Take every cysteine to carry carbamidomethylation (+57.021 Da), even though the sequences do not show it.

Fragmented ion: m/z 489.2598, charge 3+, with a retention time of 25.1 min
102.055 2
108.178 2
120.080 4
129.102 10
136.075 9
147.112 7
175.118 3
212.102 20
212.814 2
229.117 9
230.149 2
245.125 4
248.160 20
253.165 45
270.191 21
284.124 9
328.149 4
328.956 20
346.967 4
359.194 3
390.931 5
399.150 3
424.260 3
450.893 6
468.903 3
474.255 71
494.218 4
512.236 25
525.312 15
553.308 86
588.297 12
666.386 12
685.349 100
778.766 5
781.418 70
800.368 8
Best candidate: LRPGEIDPNPETK [very high]
Modified residues: none; Elemental formula: C63H104N18O22; Precursor mass error: +0.2 ppm; Intensity explained: 89%; Residues whose order the peaks leave open: L1-R2, P3-G4, P10-E11
Explained peaks:
* 102.06 = imm(E)
* 129.10 = y1-H2O
* 147.11 = y1
* 175.12 = b3-H2O^2
* 212.10 = internal PN
* 229.12 = y4-NH3^2
* 230.15 = y2-H2O
* 248.16 = y2
* 253.17 = b2-NH3
* 270.19 = b2
* 284.12 = internal PGE
* 328.15 = internal PET
* 359.19 = y3-H2O
* 424.26 = b4
* 474.26 = y4
* 512.24 = internal PGEID
* 525.31 = a5
* 553.31 = b5
* 588.30 = y5
* 666.39 = b6
* 685.35 = y6
* 781.42 = b7
* 800.37 = y7

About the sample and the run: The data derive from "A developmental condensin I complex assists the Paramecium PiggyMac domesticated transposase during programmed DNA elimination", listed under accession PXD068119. Sample source (organism): Paramecium tetraurelia. The study asks how the Paramecium PiggyMac (Pgm) domesticated transposase and its PgmL partners are targeted during programmed DNA elimination. Proximity labelling proteomes of Pgm and PgmL4a revealed condensin I subunits, and immunoprecipitations of a developmental condensin tested its physical links to the cleavage machinery. The protease here was trypsin. Measured on timsTOF Pro 2.